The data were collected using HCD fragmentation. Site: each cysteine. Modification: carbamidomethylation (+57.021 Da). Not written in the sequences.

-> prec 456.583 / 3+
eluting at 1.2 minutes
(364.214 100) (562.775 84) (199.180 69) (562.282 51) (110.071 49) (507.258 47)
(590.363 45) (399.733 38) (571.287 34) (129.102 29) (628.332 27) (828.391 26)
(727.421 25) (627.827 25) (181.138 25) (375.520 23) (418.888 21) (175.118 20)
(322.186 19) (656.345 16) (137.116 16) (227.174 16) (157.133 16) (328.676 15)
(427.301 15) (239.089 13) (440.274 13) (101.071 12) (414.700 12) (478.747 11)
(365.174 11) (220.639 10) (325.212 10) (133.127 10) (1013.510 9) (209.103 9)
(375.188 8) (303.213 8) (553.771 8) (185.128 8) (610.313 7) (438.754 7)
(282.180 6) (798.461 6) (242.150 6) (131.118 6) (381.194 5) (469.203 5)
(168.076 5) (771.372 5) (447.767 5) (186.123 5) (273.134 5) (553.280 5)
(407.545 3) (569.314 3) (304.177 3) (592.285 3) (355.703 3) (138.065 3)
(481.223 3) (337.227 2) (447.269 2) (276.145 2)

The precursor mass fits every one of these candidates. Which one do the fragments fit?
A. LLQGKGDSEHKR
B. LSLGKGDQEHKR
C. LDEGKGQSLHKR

A

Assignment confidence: 99%
Fragment annotation:
ion	m/z
imm(Q)	101.071
imm(H)	110.071
y1	175.118
GK internal	186.123
a2	199.180
y3++	220.639
b2	227.174
LQ internal	242.150
y2	303.213
y5++	328.676
y10+++	381.194
y7++	414.700
y11+++	418.888
y3	440.274
y8++	478.747
y9++	507.258
y10-H2O++	562.282
y10-NH3++	562.775
y4	569.314
y10++	571.287
y11++	627.827
y11++ iso1	628.332
y5	656.345
y6	771.372
y7	828.391
y9	1013.510